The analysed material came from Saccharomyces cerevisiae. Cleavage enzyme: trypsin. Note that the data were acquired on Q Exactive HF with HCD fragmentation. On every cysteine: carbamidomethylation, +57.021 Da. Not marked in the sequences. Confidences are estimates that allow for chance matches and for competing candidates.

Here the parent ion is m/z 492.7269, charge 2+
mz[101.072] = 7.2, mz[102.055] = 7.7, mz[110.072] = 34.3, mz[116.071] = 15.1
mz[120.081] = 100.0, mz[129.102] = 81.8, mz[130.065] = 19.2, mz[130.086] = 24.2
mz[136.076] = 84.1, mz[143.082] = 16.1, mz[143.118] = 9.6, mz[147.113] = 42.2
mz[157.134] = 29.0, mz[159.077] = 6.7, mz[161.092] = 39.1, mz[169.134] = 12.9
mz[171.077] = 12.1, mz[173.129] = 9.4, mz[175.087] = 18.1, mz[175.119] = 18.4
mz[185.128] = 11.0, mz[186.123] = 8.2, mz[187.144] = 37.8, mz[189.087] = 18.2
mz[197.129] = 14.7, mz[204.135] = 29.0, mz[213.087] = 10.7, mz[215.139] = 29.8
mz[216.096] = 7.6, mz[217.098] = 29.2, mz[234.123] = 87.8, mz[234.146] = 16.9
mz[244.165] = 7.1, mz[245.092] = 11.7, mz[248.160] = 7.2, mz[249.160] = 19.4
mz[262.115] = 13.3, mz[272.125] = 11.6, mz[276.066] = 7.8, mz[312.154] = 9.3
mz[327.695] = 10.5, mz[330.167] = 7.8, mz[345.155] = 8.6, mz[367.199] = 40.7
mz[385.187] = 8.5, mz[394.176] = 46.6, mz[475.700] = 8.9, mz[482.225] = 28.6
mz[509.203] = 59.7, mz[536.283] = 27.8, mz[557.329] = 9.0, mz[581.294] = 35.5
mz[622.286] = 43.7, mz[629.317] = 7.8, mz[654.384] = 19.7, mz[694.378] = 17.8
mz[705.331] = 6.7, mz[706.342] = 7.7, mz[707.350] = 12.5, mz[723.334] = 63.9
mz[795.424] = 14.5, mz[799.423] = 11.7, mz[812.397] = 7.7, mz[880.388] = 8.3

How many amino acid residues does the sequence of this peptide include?
Number of residues: 8.

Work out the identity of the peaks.
F immonium = 120.081 | y1-H2O = 129.102 | y1-NH3 = 130.086 | y1 = 147.113 | a2 = 234.123 | y2 = 234.146 | b2-NH3 = 245.092 | TID-H2O internal = 312.154 | TID internal = 330.167 | b3-H2O = 345.155 | y3 = 394.176 | y4 = 509.203 | y5 = 622.286 | y6-H2O = 705.331 | y6 = 723.334

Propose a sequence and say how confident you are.
NFTIDCSK (high, 99%)

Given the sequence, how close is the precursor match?
Against the calculated m/z of 492.7264, the error is +1.0 ppm.

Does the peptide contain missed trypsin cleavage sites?
Zero.

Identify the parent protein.
Protein transport protein SEC24 (SEC24, P40482), residues 485 to 492.